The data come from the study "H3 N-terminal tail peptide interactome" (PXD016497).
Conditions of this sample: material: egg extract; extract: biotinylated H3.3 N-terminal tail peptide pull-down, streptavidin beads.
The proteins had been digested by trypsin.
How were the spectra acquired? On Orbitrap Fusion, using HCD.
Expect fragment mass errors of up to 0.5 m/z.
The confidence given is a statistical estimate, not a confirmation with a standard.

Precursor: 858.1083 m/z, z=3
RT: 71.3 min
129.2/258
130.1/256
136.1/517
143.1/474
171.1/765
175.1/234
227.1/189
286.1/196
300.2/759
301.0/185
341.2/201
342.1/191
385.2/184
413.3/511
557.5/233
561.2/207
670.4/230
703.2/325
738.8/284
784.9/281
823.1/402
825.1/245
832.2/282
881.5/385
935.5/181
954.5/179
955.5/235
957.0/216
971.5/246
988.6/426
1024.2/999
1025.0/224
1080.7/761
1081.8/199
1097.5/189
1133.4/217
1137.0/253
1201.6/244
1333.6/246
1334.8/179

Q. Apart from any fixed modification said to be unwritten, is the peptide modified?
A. None.

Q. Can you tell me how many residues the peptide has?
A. The peptide has 23 residues.

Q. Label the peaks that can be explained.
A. 143.1 [a2], 171.1 [b2], 175.1 [y1], 286.1 [y2-H2O], 300.2 [b3], 385.2 [a4], 413.3 [b4], 561.2 [y4], 784.9 [b15(2+)], 823.1 [y14-H2O(2+)], 832.2 [y14(2+)], 881.5 [y15(2+)], 988.6 [y17(2+)], 1024.2 [y18(2+)], 1080.7 [y19(2+)], 1133.4 [y9], 1137.0 [y20(2+)], 1201.6 [y21(2+)], 1333.6 [y11]

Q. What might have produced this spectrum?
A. {"AVEILADVVQNSSLEDSQIEKER": "almost certain, 99%"}

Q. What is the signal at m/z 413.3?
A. Peak m/z 413.3 -> b4: the first 4 residues (AVEI), charge 1+.

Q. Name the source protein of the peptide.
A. Cytochrome b-c1 complex subunit 1, mitochondrial (XELAEV_18024007mg, A0A974D564), residues 187 to 209; it is shared, with other genes numbering 1.